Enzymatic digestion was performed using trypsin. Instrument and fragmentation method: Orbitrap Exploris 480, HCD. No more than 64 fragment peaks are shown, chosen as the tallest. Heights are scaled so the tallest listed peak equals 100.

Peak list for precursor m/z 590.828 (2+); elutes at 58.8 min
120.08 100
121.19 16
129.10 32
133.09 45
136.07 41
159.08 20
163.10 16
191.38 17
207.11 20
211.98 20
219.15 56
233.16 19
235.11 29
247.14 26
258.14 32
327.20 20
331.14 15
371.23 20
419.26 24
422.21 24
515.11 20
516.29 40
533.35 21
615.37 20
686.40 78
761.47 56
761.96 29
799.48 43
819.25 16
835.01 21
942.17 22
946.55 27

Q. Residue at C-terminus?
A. R, arginine.

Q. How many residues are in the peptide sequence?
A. It contains 10 residues.

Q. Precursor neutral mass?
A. Applying (m/z − 1.00728) × 2 yields 1179.641 Da.

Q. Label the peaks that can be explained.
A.
| m/z | ion |
|---|---|
| 516.29 | y4 |
| 615.37 | y5 +V |
| 686.40 | y6 +A |
| 799.48 | y7 +L |
| 946.55 | y8 +F |
| 235.11 | b2 +YA |
| 207.11 | a2 |
| 120.08 | F immonium |
| 136.07 | Y immonium |

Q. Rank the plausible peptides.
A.
1. YAFLAVPMLR, very high

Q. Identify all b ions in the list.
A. b2.

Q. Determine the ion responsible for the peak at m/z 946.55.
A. m/z 946.55 is identified as y8, representing the last 8 residues (FLAVPMLR), charge 1+.

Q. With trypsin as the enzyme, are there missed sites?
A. There are none.

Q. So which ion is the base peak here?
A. The ion at m/z 120.08 is F immonium, corresponding to the immonium ion of phenylalanine.